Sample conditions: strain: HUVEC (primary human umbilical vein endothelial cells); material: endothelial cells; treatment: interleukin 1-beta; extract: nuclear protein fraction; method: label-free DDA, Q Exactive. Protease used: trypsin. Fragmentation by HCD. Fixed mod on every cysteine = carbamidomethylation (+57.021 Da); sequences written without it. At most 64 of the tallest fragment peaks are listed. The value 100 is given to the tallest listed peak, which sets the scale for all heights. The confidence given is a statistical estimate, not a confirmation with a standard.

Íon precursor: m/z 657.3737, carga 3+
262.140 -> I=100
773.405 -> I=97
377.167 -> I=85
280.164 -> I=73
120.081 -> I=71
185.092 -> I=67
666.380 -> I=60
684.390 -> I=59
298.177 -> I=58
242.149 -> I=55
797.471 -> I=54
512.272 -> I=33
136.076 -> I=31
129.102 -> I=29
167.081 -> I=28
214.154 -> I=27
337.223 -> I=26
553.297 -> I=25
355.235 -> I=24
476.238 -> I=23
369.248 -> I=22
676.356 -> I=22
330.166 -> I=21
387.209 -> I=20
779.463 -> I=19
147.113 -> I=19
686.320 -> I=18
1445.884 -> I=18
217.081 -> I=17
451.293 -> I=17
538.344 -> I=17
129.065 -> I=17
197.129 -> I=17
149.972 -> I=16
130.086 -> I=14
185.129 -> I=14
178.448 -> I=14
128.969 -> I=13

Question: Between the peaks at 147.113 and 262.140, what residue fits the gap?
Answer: The residue matching the gap of 115.027 is aspartate (D), residue mass 115.027.

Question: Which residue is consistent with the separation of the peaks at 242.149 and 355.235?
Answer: Difference 113.086, in line with leucine or isoleucine (L/I) (residue mass 113.084).

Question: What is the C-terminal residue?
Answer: K = lysine.

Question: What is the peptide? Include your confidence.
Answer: QIIISEIISSLPSIVN(deam)DK
Probability: 99%

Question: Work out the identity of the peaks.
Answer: y1-18 = 129.102, y1-17 = 130.086, y1 = 147.113, internal PS-18 = 167.081, internal PS = 185.092, a2 = 214.154, internal SE = 217.081, b2 = 242.149, y2 = 262.140, internal SLP-18 = 280.164, internal SLP = 298.177, y6-17(2+) = 330.166, b3-18 = 337.223, b3 = 355.235, y3 = 377.167, y7(2+) = 387.209, b4-17 = 451.293, y4 = 476.238, internal PSIVN(deam) = 512.272, b6-18 = 666.380, y6 = 676.356, b6 = 684.390, y7 = 773.405, b7-18 = 779.463, b7 = 797.471